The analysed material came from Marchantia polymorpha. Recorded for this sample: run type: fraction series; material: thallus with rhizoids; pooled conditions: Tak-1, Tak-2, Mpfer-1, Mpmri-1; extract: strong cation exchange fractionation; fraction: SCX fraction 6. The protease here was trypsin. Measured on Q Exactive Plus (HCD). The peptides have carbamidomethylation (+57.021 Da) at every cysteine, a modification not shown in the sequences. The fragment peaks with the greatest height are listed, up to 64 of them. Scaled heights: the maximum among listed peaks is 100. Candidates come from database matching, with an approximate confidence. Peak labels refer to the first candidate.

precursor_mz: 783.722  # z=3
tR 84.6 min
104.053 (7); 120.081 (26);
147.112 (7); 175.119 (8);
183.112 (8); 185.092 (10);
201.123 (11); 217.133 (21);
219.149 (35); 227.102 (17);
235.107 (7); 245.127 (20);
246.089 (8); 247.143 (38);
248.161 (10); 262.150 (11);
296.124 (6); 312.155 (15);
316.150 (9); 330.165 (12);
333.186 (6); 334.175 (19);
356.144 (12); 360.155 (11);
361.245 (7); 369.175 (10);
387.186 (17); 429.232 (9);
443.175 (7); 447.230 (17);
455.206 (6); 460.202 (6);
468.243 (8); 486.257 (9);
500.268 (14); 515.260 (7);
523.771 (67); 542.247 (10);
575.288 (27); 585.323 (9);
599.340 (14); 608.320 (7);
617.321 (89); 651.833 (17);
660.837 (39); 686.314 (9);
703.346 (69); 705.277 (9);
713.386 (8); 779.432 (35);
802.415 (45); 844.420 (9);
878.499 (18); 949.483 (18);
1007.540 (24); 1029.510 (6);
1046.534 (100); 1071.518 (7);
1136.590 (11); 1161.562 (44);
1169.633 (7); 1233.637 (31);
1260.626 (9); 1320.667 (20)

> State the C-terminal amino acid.
Arginine [R].

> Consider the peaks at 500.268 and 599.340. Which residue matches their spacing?
The two peaks differ by 99.072; this matches valine (V), residue mass 99.068.

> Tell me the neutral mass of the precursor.
That works out to 2348.144 Da: (m/z − 1.00728) × 3.

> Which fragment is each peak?
y(1) at 175.119, y(2) at 262.150, y(3) at 333.186, y(4) at 447.230, y(5) at 575.288, y(6) at 703.346, y(7) at 802.415, y(8) at 949.483, y(9) at 1046.534, y(9)++ at 523.771, y(10) at 1161.562, y(11) at 1260.626, b(2) at 201.123, b(3) at 330.165, b(4) at 429.232, b(5) at 500.268, b(6) at 599.340, b(7) at 713.386, b(8) at 844.420, y(6)-NH3 at 686.314, y(9)-NH3 at 1029.510, y(9)-NH3++ at 515.260, b(2)-H2O at 183.112, b(3)-H2O at 312.155, b(11)-H2O at 1071.518, int. PF-CO at 217.133, int. PF at 245.127, int. NM at 246.089, int. SEV at 316.150, int. DPF at 360.155, int. SEVA at 387.186, immonium M at 104.053, immonium F at 120.081

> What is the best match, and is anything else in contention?
ISEVAVNMSSAVDPFVQQNASR
Reliability: 0.99
Probably mixed in: VFSPEEVSAM(ox)ILTK (2+, m/z 783.91): y(1) at 147.112, b(2) at 247.143, y(2) at 248.161, b(3) at 334.175, y(3) at 361.245, y(7) at 779.432, y(8) at 878.499, y(9) at 1007.540, y(10) at 1136.590, y(11) at 1233.637, y(12) at 1320.667